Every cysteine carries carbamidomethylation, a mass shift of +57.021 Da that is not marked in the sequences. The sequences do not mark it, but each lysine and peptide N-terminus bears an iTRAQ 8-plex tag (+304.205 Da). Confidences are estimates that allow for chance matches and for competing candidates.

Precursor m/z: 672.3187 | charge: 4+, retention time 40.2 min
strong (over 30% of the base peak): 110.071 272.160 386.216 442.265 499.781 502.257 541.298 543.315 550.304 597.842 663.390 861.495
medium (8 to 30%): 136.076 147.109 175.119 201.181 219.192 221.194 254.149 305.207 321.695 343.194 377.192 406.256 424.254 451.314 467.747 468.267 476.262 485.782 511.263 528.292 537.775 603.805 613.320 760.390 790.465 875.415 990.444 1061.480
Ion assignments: 110.071: Imm-H, 136.076: Imm-Y, 175.119: y1, 272.160: b2^2, 321.695: b3^2, 377.192: y2, 386.216: b4^2, 406.256: b1, 467.747: b5^2, 476.262: y3, 502.257: b6-H2O^2, 511.263: b6^2, 537.775: b7-H2O^2, 543.315: b2, 603.805: b8^2, 613.320: y4, 760.390: y5, 875.415: y6, 990.444: y7, 1061.480: y8
Ranking:
1) THVEYSANQGSFADDFHVW(ox)R (90%)
Calculated mass: 2685.2515 Da | Precursor mass error: -2.2 ppm | Cleavages seen: 15 of 19 | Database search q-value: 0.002

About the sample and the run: The sample originates from Penaeus vannamei. Sample conditions: material: hepatopancreas; treatment: white spot syndrome virus infection; time: 12 h post infection. Digestion: trypsin. Source instrument: Q Exactive HF.